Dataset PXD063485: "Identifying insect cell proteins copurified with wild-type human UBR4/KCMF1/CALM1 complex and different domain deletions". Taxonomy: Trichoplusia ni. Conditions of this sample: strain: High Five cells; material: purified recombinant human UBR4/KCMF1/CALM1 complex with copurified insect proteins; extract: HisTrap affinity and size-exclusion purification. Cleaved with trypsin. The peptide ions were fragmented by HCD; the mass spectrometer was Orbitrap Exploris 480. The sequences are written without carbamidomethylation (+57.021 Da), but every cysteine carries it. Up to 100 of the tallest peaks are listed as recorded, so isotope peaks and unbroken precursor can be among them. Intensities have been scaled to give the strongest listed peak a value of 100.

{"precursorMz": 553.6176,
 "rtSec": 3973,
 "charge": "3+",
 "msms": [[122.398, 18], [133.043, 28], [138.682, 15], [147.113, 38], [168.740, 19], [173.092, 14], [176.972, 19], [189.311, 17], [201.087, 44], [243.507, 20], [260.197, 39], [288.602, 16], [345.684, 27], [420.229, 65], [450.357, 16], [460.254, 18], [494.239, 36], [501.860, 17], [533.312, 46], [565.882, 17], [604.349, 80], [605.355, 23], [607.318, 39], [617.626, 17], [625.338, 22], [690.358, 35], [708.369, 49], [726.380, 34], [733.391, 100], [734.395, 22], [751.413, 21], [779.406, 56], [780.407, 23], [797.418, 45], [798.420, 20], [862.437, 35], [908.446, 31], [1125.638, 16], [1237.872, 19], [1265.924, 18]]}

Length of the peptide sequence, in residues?
It has 14 residues.

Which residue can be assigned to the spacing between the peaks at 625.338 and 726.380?
Observed difference: 101.042. Matching residue: threonine (T). Residue mass: 101.048.

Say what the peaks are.
133.04 is imm. C(cam); 147.11 is y1; 173.09 is internal TA; 201.09 is internal AE; 260.20 is y2; 420.23 is y3; 494.24 is b4-H2O; 533.31 is y4; 604.35 is y5; 605.36 is y5 M+1; 607.32 is b5-H2O; 625.34 is b5; 708.37 is b6-H2O; 726.38 is b6; 733.39 is y6; 734.40 is y6 M+1; 779.41 is b7-H2O; 780.41 is b7-H2O M+1; 797.42 is b7; 798.42 is b7 M+1; 862.44 is y7; 908.45 is b8-H2O

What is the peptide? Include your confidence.
EPRELTAEEALCLK
Posterior probability: 0.99

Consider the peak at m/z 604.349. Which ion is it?
It is y5 at m/z 604.349: the last 5 residues (ALCLK), charge 1+.

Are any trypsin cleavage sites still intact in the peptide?
1 (after R3).

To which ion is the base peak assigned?
m/z 733.391, ion y6, the last 6 residues (EALCLK), charge 1+.

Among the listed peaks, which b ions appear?
b5, b6 and b7.